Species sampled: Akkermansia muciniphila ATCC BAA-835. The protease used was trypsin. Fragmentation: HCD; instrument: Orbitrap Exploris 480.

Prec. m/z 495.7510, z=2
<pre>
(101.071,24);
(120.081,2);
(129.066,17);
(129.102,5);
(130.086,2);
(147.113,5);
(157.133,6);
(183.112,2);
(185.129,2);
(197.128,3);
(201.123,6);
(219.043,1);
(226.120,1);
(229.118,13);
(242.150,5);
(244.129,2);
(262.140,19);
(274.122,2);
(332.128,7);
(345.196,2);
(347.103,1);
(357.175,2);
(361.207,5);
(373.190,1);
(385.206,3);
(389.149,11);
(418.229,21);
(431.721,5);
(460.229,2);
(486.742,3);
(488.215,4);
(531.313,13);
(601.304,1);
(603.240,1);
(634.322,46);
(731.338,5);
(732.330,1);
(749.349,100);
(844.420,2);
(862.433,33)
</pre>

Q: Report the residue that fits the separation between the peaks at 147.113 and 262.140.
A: A difference of 115.027 is observed; it matches aspartate (D), residue mass 115.027.

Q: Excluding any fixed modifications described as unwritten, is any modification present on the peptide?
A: No reportable modification.

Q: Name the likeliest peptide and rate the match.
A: GALDCLGVDK
Reliability: 99%

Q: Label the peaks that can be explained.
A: y7 (749.349); y6 (634.322); y8 (862.433); a2 (101.071); y4 (418.229); y2 (262.140); b2 (129.066); int(LD) (229.118); y5 (531.313); int(DCLG) (389.149); int(LDC) (332.128); int(LD-CO) (201.123); int(AL-CO) (157.133); y1 (147.113); b3 (242.150); y7-H2O (731.338); y8²⁺ (431.721); y3 (361.207); y1-H2O (129.102); int(LGVD) (385.206); parent-H2O²⁺ (486.742); b4 (357.175); int(CLG) (274.122); int(AL) (185.129); y8-H2O (844.420); y2-H2O (244.129); y1-NH3 (130.086); y7-NH3 (732.330); int(CLGV) (373.190); int(DC) (219.043)